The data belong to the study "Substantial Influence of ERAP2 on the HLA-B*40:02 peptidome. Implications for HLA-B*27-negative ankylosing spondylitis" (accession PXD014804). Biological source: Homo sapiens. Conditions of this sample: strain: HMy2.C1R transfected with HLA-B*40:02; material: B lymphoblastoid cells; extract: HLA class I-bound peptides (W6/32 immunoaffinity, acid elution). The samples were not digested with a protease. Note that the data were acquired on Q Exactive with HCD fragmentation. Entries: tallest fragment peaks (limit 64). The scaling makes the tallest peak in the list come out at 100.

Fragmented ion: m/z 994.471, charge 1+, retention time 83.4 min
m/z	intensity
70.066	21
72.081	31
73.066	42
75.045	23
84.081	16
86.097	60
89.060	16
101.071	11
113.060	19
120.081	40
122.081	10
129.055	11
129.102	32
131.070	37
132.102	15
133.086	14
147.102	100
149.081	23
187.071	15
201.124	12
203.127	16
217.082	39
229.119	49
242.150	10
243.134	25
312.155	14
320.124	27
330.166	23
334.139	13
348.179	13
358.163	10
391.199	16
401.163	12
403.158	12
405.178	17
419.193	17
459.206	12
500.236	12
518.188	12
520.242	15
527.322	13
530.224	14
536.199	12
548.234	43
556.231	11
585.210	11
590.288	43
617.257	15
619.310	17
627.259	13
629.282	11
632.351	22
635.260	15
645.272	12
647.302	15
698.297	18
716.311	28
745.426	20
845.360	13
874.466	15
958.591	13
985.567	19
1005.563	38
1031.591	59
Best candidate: VEVDGFSEL
Probability correct: 95%
Formula: C44H67N9O17; Calculated monoisotopic mass: 993.4655 Da; Bond coverage: 4 of 8; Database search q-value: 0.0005; Protein: Poly [ADP-ribose] polymerase 1 (PARP1, P09874); Protein's organism: Homo sapiens; Observed mass: 993.464 Da; Order taken from the database: V1-E2, V3-G5, S7-E8
Explained peaks:
86.097,immonium L/I
229.119,b2
120.081,immonium F
72.081,immonium V
320.124,internal DGF
243.134,y2-18
419.193,internal VDGF
619.310,a6
647.302,b6
132.102,y1
348.179,y3
500.236,b5
201.124,a2
Probable co-eluting peptide: SEIEDAAFL (1+), giving b2 217.082, b3 330.166, b4 459.206, b6 645.272, b7 716.311